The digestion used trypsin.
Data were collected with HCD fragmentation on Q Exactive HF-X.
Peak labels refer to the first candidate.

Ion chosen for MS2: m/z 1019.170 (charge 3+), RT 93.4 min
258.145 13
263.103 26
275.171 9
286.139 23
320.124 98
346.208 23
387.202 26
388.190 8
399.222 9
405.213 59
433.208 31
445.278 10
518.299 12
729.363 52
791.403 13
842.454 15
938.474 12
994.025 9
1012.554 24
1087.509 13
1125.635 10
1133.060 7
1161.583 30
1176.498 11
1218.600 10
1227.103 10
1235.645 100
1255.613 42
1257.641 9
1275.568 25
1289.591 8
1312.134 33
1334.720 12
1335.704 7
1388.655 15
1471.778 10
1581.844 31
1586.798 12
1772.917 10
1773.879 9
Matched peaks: no assignments
Proposed peptide: no peptide assigned
Measured neutral mass: 3054.488 Da